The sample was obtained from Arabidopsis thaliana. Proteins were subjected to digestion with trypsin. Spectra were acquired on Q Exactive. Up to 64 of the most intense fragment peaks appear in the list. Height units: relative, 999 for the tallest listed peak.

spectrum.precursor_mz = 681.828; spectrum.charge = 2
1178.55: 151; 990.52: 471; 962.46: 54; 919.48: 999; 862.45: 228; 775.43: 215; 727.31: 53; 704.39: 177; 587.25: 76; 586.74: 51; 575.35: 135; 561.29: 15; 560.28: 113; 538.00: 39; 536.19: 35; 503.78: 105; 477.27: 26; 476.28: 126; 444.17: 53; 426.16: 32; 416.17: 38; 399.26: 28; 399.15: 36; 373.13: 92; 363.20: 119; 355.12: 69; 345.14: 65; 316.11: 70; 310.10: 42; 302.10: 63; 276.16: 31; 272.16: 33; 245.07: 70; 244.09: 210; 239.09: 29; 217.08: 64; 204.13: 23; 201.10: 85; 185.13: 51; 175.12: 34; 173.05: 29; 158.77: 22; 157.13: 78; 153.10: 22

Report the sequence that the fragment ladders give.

For precursor m/z 681.828 and charge 2+: neutral mass 1361.641 Da.

From a start of water plus a proton (19.018), the y ions read from the C-terminal end:
y1 175.12: +156.10 = R
y2 276.16: +101.04 = T
y3 363.20: +87.04 = S
y4 476.28: +113.08 = L/I
y5 575.35: +99.07 = V
y6 704.39: +129.04 = E
y7 775.43: +71.04 = A
y8 862.45: +87.02 = S
y9 919.48: +57.03 = G
y10 990.52: +71.04 = A
Intact peptide (MH+) less the final y ion: 372.13 = residues left unassigned

Beginning at a proton (1.007), read the b ions from the N-terminus:
b(n) 244.09: +243.08 = a gap, perhaps D + Q, or E + N, or G + W
b(n) 373.13: +129.04 = E
b(n) 444.17: +71.04 = A

Partial sequence: [243.08 Da]EAGSAEVLSTR. Each L may be isoleucine.

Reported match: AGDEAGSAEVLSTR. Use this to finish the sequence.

243.08 Da is AGD, whose residues add up to 243.086.
Total: 1361.642 Da calculated, 1361.641 Da from the precursor.

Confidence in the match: 0.99
Assignments: 919.48 (y9); 990.52 (y10); 862.45 (y8); 775.43 (y7); 244.09 (b3); 704.39 (y6); 575.35 (y5); 476.28 (y4); 363.20 (y3); 560.28 (y11(2+)); 373.13 (b4); 316.11 (int(DEA)); 245.07 (int(DE)); 355.12 (b4-H2O); 345.14 (a4); 217.08 (int(DE-CO)); 302.10 (int(GDE)); 444.17 (b5); 416.17 (a5); 175.12 (y1); 426.16 (b5-H2O); 276.16 (y2); 173.05 (int(GD))